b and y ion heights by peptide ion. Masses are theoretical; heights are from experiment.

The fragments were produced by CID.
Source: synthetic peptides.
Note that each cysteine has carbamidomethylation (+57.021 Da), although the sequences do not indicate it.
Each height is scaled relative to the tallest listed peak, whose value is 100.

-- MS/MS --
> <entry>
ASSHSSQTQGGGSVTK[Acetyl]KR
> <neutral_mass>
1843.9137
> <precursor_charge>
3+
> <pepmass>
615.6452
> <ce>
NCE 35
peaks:
287.687=6 <y4(2+)>
337.221=8 <y5(2+)>
383.167=6 <b4>
393.672=8 <b8(2+)>
409.248=11 <y7(2+)>
437.759=2 <y8(2+)>
457.702=2 <b9(2+)>
466.270=41 <y9(2+)>
470.199=11 <b5>
473.319=10 <y3>
486.212=2 <b10(2+)>
514.723=2 <b11(2+)>
530.299=7 <y10(2+)>
557.231=44 <b6>
574.367=48 <y4>
580.823=44 <y11(2+)>
586.750=7 <b13(2+)>
636.284=3 <b14(2+)>
644.852=17 <y12(2+)>
673.436=15 <y5>
685.290=5 <b7>
686.808=5 <b15(2+)>
688.368=58 <y13(2+)>
731.884=100 <y14(2+)>
760.468=11 <y6>
786.338=5 <b8>
800.414=26 <y15(2+)>
817.489=4 <y7>
835.908=8 <b17(2+)>
843.930=10 <y16(2+)>
874.510=8 <y8>
887.446=2 <y17(2+)>
914.396=11 <b9>
931.532=31 <y9>
1059.591=6 <y10>
1085.461=3 <b12>
1160.638=2 <y11>
1172.493=1 <b13>
1271.561=3 <b14>

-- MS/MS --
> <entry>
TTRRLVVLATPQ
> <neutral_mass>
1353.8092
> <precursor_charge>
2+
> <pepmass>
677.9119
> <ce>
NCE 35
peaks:
244.129=100 <y2>
345.177=19 <y3>
413.767=12 <b7(2+)>
470.309=38 <b8(2+)>
498.814=12 <y9(2+)>
505.827=56 <b9(2+)>
515.305=12 <b4>
556.351=88 <b10(2+)>
576.864=12 <y10(2+)>
604.877=56 <b11(2+)>
627.388=12 <y11(2+)>
628.389=19 <b5>
727.435=6 <y7>
826.526=6 <b7>
996.620=12 <y9>
1010.647=6 <b9>

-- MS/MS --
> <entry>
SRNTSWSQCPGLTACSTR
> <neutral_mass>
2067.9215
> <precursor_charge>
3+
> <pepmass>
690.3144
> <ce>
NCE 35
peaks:
244.140=2 <b2>
262.118=1 <y4(2+)>
273.635=3 <b5(2+)>
276.167=3 <y2>
348.161=3 <y6(2+)>
358.183=2 <b3>
363.199=6 <y3>
366.675=3 <b6(2+)>
404.703=3 <y7(2+)>
410.191=1 <b7(2+)>
433.213=4 <y8(2+)>
459.231=5 <b4>
474.220=13 <b8(2+)>
481.740=94 <y9(2+)>
523.229=27 <y4>
546.263=13 <b5>
554.235=66 <b9(2+)>
561.755=32 <y10(2+)>
594.266=36 <y5>
602.762=6 <b10(2+)>
625.784=10 <y11(2+)>
631.273=11 <b11(2+)>
669.300=26 <y12(2+)>
695.314=14 <y6>
732.342=24 <b6>
738.338=25 <b13(2+)>
762.340=9 <y13(2+)>
773.857=17 <b14(2+)>
805.856=4 <y14(2+)>
808.398=11 <y7>
819.374=8 <b7>
853.872=8 <b15(2+)>
856.380=3 <y15(2+)>
865.420=13 <y8>
897.388=4 <b16(2+)>
913.401=3 <y16(2+)>
947.433=25 <b8>
962.472=100 <y9>
991.452=2 <y17(2+)>
1107.464=40 <b9>
1122.503=15 <y10>
1204.516=2 <b10>
1250.562=1 <y11>
1374.622=1 <b12>

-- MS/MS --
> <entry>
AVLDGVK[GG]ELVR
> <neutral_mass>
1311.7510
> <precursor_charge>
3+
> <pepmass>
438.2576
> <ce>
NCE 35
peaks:
171.113=22 <b2>
175.119=3 <y1>
274.187=6 <y2>
284.197=3 <b3>
379.730=21 <y5(2+)>
387.271=5 <y3>
399.224=7 <b4>
429.264=1 <y6(2+)>
457.775=14 <y7(2+)>
463.751=2 <b8(2+)>
515.288=26 <y8(2+)>
516.314=15 <y4>
555.314=7 <b6>
571.830=100 <y9(2+)>
621.364=5 <y10(2+)>
758.452=3 <y5>

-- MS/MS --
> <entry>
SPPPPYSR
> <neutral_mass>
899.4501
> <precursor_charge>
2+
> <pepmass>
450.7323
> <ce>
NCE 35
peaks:
185.092=13 <b2>
262.151=1 <y2>
282.145=5 <b3>
310.164=3 <y5(2+)>
358.690=100 <y6(2+)>
407.216=8 <y7(2+)>
522.267=2 <y4>
619.320=13 <y5>
716.373=55 <y6>

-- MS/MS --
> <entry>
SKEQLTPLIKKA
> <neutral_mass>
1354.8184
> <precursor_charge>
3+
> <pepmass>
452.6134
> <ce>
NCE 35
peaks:
173.626=2 <y3(2+)>
216.134=10 <b2>
218.150=6 <y2>
230.168=1 <y4(2+)>
293.663=2 <b5(2+)>
335.237=88 <y6(2+)>
344.187=33 <b6(2+)>
345.177=7 <b3>
346.245=8 <y3>
385.760=15 <y7(2+)>
392.714=6 <b7(2+)>
442.302=5 <y8(2+)>
459.329=14 <y4>
473.235=5 <b4>
506.332=10 <y9(2+)>
570.853=36 <y10(2+)>
572.413=15 <y5>
586.320=15 <b5>
633.893=5 <b11(2+)>
634.900=12 <y11(2+)>
669.466=100 <y6>
687.367=24 <b6>
770.513=3 <y7>
897.504=1 <b8>

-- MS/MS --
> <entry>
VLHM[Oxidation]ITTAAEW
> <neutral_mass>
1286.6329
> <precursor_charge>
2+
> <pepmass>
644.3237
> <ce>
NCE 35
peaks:
205.097=19 <y1>
334.140=12 <y2>
405.177=10 <y3>
442.239=3 <b8(2+)>
476.214=8 <y4>
477.758=13 <b9(2+)>
497.254=4 <b4>
538.247=3 <y9(2+)>
542.279=62 <b10(2+)>
577.262=30 <y5>
594.790=3 <y10(2+)>
610.338=17 <b5>
678.309=8 <y6>
711.386=19 <b6>
791.393=3 <y7>
812.433=11 <b7>
883.471=22 <b8>
938.429=2 <y8>
954.508=57 <b9>
1083.550=100 <b10>

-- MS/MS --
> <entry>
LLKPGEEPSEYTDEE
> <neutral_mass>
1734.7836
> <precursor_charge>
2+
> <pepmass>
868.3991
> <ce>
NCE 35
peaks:
277.103=3 <y2>
355.270=7 <b3>
392.130=6 <y3>
476.261=1 <b9(2+)>
493.178=12 <y4>
509.345=7 <b5>
622.314=2 <b11(2+)>
638.387=18 <b6>
656.241=22 <y5>
672.838=5 <b12(2+)>
730.351=10 <b13(2+)>
755.315=27 <y13(2+)>
767.430=46 <b7>
785.284=7 <y6>
794.872=20 <b14(2+)>
811.857=6 <y14(2+)>
951.515=11 <b9>
969.368=49 <y8>
1080.557=30 <b10>
1098.411=12 <y9>
1227.453=2 <y10>
1243.620=25 <b11>
1284.475=2 <y11>
1344.668=14 <b12>
1381.528=100 <y12>
1459.695=15 <b13>
1509.623=10 <y13>

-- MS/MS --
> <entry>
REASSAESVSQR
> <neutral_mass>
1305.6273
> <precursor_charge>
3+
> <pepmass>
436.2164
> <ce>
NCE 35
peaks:
175.119=7 <y1>
245.143=4 <y4(2+)>
288.659=14 <y5(2+)>
301.648=5 <b6(2+)>
303.178=11 <y2>
353.180=9 <y6(2+)>
357.188=5 <b3>
366.170=25 <b7(2+)>
388.698=2 <y7(2+)>
390.210=100 <y3>
409.686=26 <b8(2+)>
432.215=4 <y8(2+)>
444.220=2 <b4>
459.220=72 <b9(2+)>
489.278=39 <y4>
502.736=23 <b10(2+)>
531.252=9 <b5>
566.765=7 <b11(2+)>
576.310=26 <y5>
602.289=16 <b6>
705.353=5 <y6>
731.332=12 <b7>
818.364=5 <b8>

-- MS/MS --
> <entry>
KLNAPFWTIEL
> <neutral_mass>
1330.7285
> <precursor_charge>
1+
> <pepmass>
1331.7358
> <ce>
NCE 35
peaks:
427.266=4 <b4>
524.319=2 <b5>
661.356=3 <y5>
671.388=14 <b6>
857.467=45 <b7>
905.477=32 <y7>
958.515=42 <b8>
976.514=16 <y8>
1071.599=100 <b9>
1090.557=4 <y9>
1200.641=99 <b10>
1203.641=4 <y10>

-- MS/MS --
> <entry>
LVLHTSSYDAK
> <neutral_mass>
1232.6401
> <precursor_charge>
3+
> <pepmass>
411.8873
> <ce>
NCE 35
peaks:
213.160=13 <b2>
218.150=13 <y2>
386.180=1 <y7(2+)>
454.709=2 <y8(2+)>
463.303=1 <b4>
508.756=11 <b9(2+)>
511.251=100 <y9(2+)>
560.785=10 <y10(2+)>
583.272=2 <y5>
771.352=3 <y7>